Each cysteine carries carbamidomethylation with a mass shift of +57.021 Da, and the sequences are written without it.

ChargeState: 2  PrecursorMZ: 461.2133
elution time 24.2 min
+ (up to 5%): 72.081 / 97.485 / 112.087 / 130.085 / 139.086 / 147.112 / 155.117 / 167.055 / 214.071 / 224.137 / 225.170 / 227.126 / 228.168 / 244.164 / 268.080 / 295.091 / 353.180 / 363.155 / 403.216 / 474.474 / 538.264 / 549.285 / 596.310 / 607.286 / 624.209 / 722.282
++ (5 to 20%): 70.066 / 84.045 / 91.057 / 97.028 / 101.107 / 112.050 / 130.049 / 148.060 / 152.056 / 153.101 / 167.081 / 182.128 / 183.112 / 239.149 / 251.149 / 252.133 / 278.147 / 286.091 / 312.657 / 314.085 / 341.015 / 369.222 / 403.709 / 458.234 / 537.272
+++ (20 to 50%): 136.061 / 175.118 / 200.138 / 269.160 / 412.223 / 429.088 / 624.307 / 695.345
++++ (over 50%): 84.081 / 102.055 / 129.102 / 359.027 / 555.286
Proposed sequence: KAS[+79.9663]PPGER
Certainty: 99%
Calculated monoisotopic mass: 920.4117 Da; Precursor mass error: +0.4 ppm; Share of listed intensity explained: 55%; Cleavages seen: 4 of 7; Neutral mass: 920.412 Da; Residues the ladder does not order: K1-A2, P5-E7
Ions assigned:
175.12,y1
458.23,y4
555.29,y5
278.15,y5++
722.28,y6
200.14,b2
537.27,y5-H2O
538.26,y5-NH3
624.31,y6-H3PO4
312.66,y6-H3PO4++
695.35,y7-H3PO4
182.13,b2-H2O
183.11,b2-NH3
269.16,b3-H3PO4
101.11,a1
412.22,precursor-H3PO4++
252.13,PPG internal
70.07,immonium P
84.05,immonium E-H2O
84.08,immonium K-NH3
102.06,immonium E
112.09,immonium R-NH3

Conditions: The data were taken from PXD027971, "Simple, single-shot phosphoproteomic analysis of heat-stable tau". Organisms in this study: Macaca mulatta and Rattus norvegicus. Sample details: material: dorsolateral prefrontal cortex; time: 15.5 years of age; age group: young; extract: heat-stable fraction, TiO2 phosphopeptide enrichment. enzyme=trypsin. Data were collected on Q Exactive.